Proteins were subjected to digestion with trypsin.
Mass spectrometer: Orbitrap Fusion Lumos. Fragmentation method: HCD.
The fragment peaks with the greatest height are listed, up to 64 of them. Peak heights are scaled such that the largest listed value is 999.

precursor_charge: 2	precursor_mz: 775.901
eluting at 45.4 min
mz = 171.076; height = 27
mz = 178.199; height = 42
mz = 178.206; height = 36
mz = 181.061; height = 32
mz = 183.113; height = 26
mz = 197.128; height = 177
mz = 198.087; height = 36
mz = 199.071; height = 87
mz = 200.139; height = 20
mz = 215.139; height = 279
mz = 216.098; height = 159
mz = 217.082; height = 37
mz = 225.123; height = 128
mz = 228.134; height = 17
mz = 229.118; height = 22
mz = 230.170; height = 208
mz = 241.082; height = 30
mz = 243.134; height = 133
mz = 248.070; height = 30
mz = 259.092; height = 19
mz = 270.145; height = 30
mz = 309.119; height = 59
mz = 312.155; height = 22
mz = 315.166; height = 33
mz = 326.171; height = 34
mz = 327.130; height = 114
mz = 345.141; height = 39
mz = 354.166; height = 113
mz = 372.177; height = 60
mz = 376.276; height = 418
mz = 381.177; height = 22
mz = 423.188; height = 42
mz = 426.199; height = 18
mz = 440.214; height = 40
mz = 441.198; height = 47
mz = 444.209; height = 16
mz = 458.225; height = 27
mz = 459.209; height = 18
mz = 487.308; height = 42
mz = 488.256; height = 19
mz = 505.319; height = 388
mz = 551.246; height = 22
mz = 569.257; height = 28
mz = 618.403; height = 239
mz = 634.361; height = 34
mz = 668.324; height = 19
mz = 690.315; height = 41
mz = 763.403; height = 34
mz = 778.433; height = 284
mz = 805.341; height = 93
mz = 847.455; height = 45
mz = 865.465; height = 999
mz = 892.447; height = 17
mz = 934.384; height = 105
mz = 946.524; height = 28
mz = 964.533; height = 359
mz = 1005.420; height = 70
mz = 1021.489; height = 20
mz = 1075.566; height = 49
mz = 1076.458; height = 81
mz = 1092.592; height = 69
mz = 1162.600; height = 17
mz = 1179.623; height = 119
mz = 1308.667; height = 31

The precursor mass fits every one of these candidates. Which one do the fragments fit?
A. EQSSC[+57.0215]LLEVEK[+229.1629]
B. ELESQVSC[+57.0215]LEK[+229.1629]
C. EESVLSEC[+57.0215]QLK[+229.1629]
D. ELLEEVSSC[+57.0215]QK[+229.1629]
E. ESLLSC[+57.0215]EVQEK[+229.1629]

Option: B; peptide: ELESQVSC[+57.0215]LEK[+229.1629]. Count of matched b and y ions: 3 for A, 12 for B, 3 for C, 3 for D and 4 for E.

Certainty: 0.99
Ion assignments: [(198.087, "SQ-H2O internal"), (199.071, "ES-H2O internal"), (200.139, "QV-CO internal"), (215.139, "a2"), (216.098, "SQ internal"), (217.082, "ES internal"), (225.123, "b2-H2O"), (228.134, "QV internal"), (230.170, "cleaved tag"), (243.134, "b2"), (248.070, "SC[+57.0215] internal"), (315.166, "SQV internal"), (327.130, "ESQ-H2O internal"), (345.141, "ESQ internal"), (354.166, "b3-H2O"), (372.177, "b3"), (376.276, "y1"), (441.198, "b4-H2O"), (444.209, "ESQV internal"), (458.225, "LESQ internal"), (459.209, "b4"), (487.308, "y2-H2O"), (505.319, "y2"), (569.257, "b5-H2O"), (618.403, "y3"), (668.324, "b6-H2O"), (778.433, "y4"), (847.455, "y5-H2O"), (865.465, "y5"), (946.524, "y6-H2O"), (964.533, "y6"), (1075.566, "y7-NH3"), (1092.592, "y7"), (1162.600, "y8-NH3"), (1179.623, "y8"), (1308.667, "y9")]